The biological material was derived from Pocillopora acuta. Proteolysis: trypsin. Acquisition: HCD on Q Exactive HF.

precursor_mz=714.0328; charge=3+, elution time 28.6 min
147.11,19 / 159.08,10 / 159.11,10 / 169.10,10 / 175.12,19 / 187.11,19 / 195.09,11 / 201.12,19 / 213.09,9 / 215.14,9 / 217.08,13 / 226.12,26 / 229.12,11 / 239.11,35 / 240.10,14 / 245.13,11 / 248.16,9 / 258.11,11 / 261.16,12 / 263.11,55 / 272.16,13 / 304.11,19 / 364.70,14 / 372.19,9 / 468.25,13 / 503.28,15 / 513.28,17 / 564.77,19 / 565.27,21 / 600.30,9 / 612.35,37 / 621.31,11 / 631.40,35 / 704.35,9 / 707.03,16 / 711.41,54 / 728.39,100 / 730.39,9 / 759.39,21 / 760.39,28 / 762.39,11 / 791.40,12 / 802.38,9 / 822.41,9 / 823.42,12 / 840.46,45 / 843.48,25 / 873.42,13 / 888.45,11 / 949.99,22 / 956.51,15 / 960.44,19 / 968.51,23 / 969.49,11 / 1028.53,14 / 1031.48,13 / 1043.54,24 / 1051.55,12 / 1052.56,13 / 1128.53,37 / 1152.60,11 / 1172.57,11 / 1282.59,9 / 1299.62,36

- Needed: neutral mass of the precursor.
  Neutral mass = 3 × (m/z − 1.00728) = 2139.077 Da.

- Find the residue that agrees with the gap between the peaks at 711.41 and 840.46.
  Between the peaks lies a gap of 129.05, matching glutamate (E), for which the residue mass is 129.04.

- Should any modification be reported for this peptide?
  No, none.

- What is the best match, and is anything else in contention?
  {"QRLDVVEQESDIPQLENK": "99%"}

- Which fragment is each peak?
  728.39 is y6, 711.41 is b6, 840.46 is b7, 612.35 is b5, 1299.62 is b11, 1043.54 is y9, 968.51 is b8, 147.11 is y1, 513.28 is b4, 503.28 is y4, 956.51 is y8, 364.70 is y6++, 468.25 is int. PQLE, 261.16 is y2, 823.42 is b7-NH3, 1172.57 is y10, 372.19 is y3-H2O, 1282.59 is b11-NH3

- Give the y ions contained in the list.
  y1, y2, y4, y6, y8, y9 and y10.

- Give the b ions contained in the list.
  b4, b5, b6, b7, b8 and b11.

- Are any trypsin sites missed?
  The peptide has 1, after R2.